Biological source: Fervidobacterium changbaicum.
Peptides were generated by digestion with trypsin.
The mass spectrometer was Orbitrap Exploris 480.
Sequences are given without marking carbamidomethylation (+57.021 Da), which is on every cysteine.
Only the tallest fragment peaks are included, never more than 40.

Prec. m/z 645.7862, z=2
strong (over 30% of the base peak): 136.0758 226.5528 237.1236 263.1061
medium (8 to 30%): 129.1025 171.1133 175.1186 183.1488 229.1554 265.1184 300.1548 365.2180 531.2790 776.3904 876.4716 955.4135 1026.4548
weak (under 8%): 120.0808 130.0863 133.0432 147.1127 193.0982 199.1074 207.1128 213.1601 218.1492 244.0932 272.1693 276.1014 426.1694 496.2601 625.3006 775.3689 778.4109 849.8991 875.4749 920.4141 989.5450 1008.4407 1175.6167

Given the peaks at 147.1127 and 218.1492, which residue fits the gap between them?
Gap 71.0365: alanine (A), residue mass 71.0371.

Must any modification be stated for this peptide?
None.

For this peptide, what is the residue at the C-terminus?
Residue: lysine (K).

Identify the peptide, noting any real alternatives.
TYASNEEMFAK
Posterior probability: 0.99
Other possibilities: n/a

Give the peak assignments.
147.1127 [y1], 218.1492 [y2], 365.2180 [y3], 496.2601 [y4], 625.3006 [y5], 955.4135 [y8], 1026.4548 [y9], 265.1184 [b2], 129.1025 [y1-H2O], 130.0863 [y1-NH3], 1008.4407 [y9-H2O], 237.1236 [a2], 244.0932 [int. NE], 120.0808 [imm(F)], 136.0758 [imm(Y)]

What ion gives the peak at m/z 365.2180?
m/z 365.2180 is due to y3, that is, the last 3 residues (FAK), charge 1+.